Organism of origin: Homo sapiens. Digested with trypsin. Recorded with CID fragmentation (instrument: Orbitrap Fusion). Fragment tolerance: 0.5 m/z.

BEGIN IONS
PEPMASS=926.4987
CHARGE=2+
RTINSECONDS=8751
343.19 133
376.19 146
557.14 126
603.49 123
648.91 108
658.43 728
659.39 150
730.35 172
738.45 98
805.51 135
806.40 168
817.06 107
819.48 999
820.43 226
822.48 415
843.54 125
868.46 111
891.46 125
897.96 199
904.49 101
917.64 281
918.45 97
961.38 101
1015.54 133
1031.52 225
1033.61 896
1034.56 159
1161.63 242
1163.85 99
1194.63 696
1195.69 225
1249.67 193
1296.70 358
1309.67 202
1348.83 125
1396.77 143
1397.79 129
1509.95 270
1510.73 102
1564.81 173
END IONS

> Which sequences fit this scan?
[TMT6plex]-LLSDFLDSEVSELR (confident, 99%)

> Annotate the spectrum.
y5: 603.49
y7: 819.48
y10: 1194.63
y11: 1309.67
y12: 1396.77
y13: 1509.95
b1: 343.19
b4: 658.43
b5: 805.51
b7: 1033.61
b9: 1249.67
b10: 1348.83
b12: 1564.81
b7-H2O: 1015.54
prec-H2O(2+): 917.64
b4 13C: 659.39
y7 13C: 820.43
b7 13C: 1034.56
y10 13C: 1195.69
y12 13C: 1397.79

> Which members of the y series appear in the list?
y5, y7, y10, y11, y12 and y13.

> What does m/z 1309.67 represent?
At m/z 1309.67: y11, corresponding to the last 11 residues (DFLDSEVSELR), charge 1+.